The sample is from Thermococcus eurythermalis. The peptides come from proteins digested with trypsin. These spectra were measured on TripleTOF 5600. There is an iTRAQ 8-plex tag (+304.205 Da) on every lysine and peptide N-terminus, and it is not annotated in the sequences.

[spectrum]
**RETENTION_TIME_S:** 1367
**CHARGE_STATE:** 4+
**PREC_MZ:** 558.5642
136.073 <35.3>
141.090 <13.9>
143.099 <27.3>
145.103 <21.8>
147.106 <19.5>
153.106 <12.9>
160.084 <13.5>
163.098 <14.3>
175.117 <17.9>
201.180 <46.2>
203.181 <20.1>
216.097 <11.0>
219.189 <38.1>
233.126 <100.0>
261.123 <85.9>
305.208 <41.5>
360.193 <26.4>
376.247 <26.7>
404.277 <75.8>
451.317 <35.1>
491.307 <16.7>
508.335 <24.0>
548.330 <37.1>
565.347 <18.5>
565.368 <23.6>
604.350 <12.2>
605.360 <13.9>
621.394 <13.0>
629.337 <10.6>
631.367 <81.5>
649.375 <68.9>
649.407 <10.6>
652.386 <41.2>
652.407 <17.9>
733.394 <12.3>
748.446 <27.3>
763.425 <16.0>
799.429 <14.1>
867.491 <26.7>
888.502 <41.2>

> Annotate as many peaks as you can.
y1+ 451.317
y2+ 508.335
y3+ 565.347
y4+ 652.386
b1+ 404.277
b2+ 491.307
b3+ 548.330
b4+ 649.375
b5+ 748.446
y5-NH3+ 763.425
y12-H2O++ 733.394
b4-H2O+ 631.367
b7-H2O+ 888.502
int. SQ 216.097
int. PY-CO 233.126
int. PY 261.123
Y immonium 136.073
intact tag 305.208

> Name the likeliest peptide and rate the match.
#1 VSGTVASVPYVSQSGGK, probability 99%

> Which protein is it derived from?
Uncharacterized protein (TEU_01815, A0A097QRR8), residues 71 to 87.

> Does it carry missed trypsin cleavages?
None were missed.

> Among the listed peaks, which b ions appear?
b1, b2, b3, b4 and b5.